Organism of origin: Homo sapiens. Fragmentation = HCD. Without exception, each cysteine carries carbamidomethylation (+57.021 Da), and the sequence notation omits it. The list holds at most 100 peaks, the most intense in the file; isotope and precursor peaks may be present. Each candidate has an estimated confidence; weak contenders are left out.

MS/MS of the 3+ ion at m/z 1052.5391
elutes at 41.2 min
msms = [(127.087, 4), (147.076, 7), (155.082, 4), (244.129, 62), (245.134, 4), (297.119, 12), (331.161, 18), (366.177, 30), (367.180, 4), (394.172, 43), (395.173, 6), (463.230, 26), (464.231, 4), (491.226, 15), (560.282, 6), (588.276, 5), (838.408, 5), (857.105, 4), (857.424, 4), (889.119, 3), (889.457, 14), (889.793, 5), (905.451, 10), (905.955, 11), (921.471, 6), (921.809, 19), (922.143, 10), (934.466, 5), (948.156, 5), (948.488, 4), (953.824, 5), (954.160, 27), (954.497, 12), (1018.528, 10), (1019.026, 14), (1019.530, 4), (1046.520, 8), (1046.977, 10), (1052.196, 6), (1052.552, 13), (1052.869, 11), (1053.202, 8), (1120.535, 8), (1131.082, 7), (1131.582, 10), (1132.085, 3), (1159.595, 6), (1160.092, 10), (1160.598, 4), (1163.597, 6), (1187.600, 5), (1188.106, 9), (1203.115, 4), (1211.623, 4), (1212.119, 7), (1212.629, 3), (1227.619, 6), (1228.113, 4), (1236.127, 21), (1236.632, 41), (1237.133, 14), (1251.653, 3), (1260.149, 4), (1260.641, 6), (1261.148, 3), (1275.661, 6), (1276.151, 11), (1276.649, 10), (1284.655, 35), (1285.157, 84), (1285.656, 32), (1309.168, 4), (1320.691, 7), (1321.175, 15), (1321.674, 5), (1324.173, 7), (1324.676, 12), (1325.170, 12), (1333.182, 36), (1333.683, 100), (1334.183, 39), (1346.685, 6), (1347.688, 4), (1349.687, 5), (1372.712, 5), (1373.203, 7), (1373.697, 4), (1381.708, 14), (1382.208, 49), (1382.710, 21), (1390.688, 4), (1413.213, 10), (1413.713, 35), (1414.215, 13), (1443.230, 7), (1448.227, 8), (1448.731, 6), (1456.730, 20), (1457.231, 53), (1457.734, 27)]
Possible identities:
- (pyro)-QQGPPPPPPGKPQGPPPQGGRPQGPPQGQSPQ [high, 90%]
Elemental formula: C139H211N43O42; Theoretical neutral mass: 3154.5697 Da; Error: +8.2 ppm; Share of listed intensity explained: 74%; From protein: Salivary acidic proline-rich phosphoprotein 1/2 (PRH1, P02810); Position in protein: 135-166; Stretches of unproven order: Q1-G3, P9-K11, P12-G14, P15-Q18, G19-R21, P22-Q23, P25-Q27, G28-Q29
Peaks accounted for: 127.087 is GP-CO internal, 147.076 is y1+, 155.082 is GP internal, 244.129 is y2+, 245.134 is y2+ M+1, 297.119 is b3+, 331.161 is y3+, 366.177 is a4+, 367.180 is a4+ M+1, 394.172 is b4+, 395.173 is b4+ M+1, 463.230 is a5+, 464.231 is a5+ M+1, 491.226 is b5+, 560.282 is a6+, 588.276 is b6+, 838.408 is y8+, 905.451 is y18++, 905.955 is y18++ M+1, 953.824 is y29+++, 1018.528 is b21++, 1019.026 is b21++ M+1, 1019.530 is b21++ M+2, 1046.520 is y21++, 1120.535 is y11+, 1131.082 is b23++, 1131.582 is b23++ M+1, 1132.085 is b23++ M+2, 1159.595 is b24++, 1160.092 is b24++ M+1, 1160.598 is b24++ M+2, 1187.600 is y24++, 1188.106 is y24++ M+1, 1227.619 is y25-NH3++, 1228.113 is y25-NH3++ M+1, 1236.127 is y25++, 1236.632 is y25++ M+1, 1237.133 is y25++ M+2, 1275.661 is y26-H2O++, 1276.151 is y26-NH3++, 1276.649 is y26-NH3++ M+1, 1284.655 is y26++, 1285.157 is y26++ M+1, 1285.656 is y26++ M+2, 1320.691 is b27++, 1324.173 is y27-H2O++, 1324.676 is y27-H2O++ M+1, 1325.170 is y27-H2O++ M+2, 1333.182 is y27++, 1333.683 is y27++ M+1, 1334.183 is y27++ M+2, 1346.685 is b14+, 1347.688 is b14+ M+1, 1372.712 is y28-H2O++, 1373.203 is y28-H2O++ M+1, 1373.697 is y28-H2O++ M+2, 1381.708 is y28++, 1390.688 is y14+, 1413.213 is b29++, 1448.227 is b30-NH3++, 1448.731 is b30-NH3++ M+1, 1456.730 is b30++, 1457.231 is b30++ M+1, 1457.734 is b30++ M+2